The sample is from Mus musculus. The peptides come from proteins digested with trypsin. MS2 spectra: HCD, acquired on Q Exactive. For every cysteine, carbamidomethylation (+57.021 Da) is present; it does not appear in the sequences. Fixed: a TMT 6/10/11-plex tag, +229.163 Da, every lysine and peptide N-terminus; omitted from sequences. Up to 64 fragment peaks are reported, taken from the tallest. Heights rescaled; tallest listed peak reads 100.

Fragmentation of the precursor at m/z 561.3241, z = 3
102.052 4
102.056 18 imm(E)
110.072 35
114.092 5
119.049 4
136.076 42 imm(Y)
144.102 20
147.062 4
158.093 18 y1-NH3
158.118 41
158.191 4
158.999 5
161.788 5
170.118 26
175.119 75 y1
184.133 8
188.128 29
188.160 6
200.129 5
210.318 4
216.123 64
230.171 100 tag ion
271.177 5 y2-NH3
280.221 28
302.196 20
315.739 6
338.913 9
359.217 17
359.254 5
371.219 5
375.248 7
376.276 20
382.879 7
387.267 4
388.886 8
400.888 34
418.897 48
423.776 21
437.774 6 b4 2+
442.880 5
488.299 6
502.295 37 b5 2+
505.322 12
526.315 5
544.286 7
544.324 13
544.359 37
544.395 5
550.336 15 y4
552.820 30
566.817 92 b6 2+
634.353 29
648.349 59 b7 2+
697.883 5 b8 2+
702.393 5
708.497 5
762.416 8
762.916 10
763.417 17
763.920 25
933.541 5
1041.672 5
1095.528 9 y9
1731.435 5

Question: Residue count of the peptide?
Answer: 10 amino acid residues.

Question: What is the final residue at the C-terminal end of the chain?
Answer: Arginine, written R.

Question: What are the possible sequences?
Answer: KASEEEYVIR, 0.99

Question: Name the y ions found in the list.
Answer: y1, y4 and y9.

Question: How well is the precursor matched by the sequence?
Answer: Calc. m/z 561.3224, error +3.1 ppm.

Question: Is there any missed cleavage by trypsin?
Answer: Yes, 1; the enzyme did not cut after K1.

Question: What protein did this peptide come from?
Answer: Rho guanine nucleotide exchange factor 6 (Arhgef6, Q8K4I3), residues 637 to 646.